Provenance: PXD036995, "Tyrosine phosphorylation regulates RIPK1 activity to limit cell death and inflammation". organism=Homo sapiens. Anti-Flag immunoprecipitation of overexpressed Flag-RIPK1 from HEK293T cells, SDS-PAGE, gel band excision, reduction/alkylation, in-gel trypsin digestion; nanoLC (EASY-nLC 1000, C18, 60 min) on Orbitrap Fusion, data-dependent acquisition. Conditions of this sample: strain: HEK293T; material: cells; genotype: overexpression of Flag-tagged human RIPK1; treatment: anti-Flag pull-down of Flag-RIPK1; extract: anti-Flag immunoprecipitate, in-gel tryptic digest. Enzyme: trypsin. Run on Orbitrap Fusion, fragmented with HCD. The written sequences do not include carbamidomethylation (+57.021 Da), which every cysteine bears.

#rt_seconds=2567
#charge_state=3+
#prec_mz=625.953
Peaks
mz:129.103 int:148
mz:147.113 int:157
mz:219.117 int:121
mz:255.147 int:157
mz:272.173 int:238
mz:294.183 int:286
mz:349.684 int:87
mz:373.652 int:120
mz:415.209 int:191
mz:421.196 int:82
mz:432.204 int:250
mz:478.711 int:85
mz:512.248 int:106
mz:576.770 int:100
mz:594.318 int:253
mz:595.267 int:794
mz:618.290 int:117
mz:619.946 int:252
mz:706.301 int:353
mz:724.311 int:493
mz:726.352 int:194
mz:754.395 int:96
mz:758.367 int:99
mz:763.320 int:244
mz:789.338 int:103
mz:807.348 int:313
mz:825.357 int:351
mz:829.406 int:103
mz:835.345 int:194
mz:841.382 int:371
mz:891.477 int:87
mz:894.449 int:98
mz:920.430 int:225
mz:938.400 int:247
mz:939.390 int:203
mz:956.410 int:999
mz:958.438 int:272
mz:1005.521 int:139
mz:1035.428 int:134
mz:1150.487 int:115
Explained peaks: y2 +PR at 272.173, y3 +C at 432.204, y4 +Y at 595.267, y5 +E at 724.311, y6 +T(-h2o) at 807.348, y7 +I at 920.430, y9 +DD at 1150.487, b4 at 415.209, b7 +PDV at 726.352, b8 +D at 841.382, b8²⁺ at 421.196, b9 +D at 956.410, b9²⁺ at 478.711, b11²⁺ +IT(-h2o) at 576.770, y2-NH3 at 255.147, y5-H2O at 706.301, y6-H2O at 789.338, b9-H2O at 938.400, b9-NH3 at 939.390, precursor-H2O³⁺ at 619.946
Top candidate: SGNRPDVDDIT(-h2o)EYCPR (probable, 85%)
Theoretical neutral mass: 1874.8217 Da | Explained intensity: 64% | Order not fixed by the main ion series: S1-R4, P5-V7, P15-R16